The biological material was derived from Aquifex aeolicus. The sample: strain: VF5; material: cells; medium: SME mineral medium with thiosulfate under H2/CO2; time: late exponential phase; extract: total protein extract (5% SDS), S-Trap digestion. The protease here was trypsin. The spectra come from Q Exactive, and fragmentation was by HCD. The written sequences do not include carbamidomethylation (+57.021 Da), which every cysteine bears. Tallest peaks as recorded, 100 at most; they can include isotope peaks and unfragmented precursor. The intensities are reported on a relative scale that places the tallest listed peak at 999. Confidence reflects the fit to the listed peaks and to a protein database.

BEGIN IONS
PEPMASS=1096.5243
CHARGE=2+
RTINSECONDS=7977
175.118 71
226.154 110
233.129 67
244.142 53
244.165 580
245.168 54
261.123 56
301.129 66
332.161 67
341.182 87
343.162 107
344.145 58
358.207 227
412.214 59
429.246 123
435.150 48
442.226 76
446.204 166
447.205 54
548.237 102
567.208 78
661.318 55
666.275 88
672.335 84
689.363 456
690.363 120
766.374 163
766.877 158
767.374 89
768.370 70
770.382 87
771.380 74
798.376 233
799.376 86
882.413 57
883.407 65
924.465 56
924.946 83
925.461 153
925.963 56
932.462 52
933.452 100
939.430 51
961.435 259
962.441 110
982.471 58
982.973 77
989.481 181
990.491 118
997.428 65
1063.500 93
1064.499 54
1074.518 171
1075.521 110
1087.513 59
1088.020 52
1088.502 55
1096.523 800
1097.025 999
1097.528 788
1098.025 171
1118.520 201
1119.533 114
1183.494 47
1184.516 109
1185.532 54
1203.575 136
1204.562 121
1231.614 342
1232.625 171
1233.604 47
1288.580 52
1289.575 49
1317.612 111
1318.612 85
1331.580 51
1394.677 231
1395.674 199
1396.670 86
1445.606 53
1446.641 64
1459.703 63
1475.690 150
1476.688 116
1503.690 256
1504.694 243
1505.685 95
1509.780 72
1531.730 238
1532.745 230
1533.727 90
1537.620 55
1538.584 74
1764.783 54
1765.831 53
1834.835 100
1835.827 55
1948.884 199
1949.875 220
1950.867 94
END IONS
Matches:
#1 LDDFGIHYIEGGWPYANPK (secure)
Modifications: none
Theoretical neutral mass: 2191.0375 Da
Mass error: -1.6 ppm
Bonds covered: 14 of 18
Protein match: (R)-citramalate synthase (cimA, O66682)
Position in protein: 35-53
Protein's organism: Aquifex aeolicus
Residues whose order the peaks leave open: L1-D2, F4-G5, P14-Y15, P18-K19
Labelled peaks:
m/z 226.154: y2-H2O
m/z 233.129: internal PY-CO
m/z 244.165: y2
m/z 245.168: y2 isotope
m/z 261.123: internal PY
m/z 301.129: internal HY
m/z 332.161: internal PYA
m/z 341.182: y3-NH3
m/z 344.145: b3
m/z 358.207: y3
m/z 412.214: y4-NH3
m/z 429.246: y4
m/z 435.150: internal DDFG
m/z 446.204: internal PYAN
m/z 447.205: internal WPY
m/z 548.237: b5
m/z 661.318: b6
m/z 672.335: y6-NH3
m/z 689.363: y6
m/z 690.363: y6 isotope
m/z 766.374: y13(2+)
m/z 766.877: y13(2+) isotope
m/z 767.374: y13(2+) 2nd isotope
m/z 770.382: a7
m/z 771.380: a7 isotope
m/z 798.376: b7
m/z 799.376: b7 isotope
m/z 882.413: b15(2+)
m/z 924.946: y16(2+)
m/z 932.462: y8
m/z 933.452: a8
m/z 961.435: b8
m/z 962.441: b8 isotope
m/z 982.471: y17(2+)
m/z 982.973: y17(2+) isotope
m/z 989.481: y9
m/z 990.491: y9 isotope
m/z 1074.518: b9
m/z 1075.521: b9 isotope
m/z 1087.513: parent-H2O(2+)
m/z 1088.020: parent-H2O(2+) isotope
m/z 1096.523: parent(2+)
m/z 1097.025: parent(2+) isotope
m/z 1097.528: parent(2+) 2nd isotope
m/z 1098.025: parent(2+) 3rd isotope
m/z 1118.520: y10
m/z 1119.533: y10 isotope
m/z 1203.575: b10
m/z 1231.614: y11
m/z 1232.625: y11 isotope
m/z 1317.612: b12
m/z 1318.612: b12 isotope
m/z 1394.677: y12
m/z 1395.674: y12 isotope
m/z 1396.670: y12 2nd isotope
m/z 1475.690: a13
m/z 1476.688: a13 isotope
m/z 1503.690: b13
m/z 1504.694: b13 isotope
m/z 1505.685: b13 2nd isotope
m/z 1531.730: y13
m/z 1532.745: y13 isotope
m/z 1834.835: b16
m/z 1835.827: b16 isotope
m/z 1948.884: b17
m/z 1949.875: b17 isotope
m/z 1950.867: b17 2nd isotope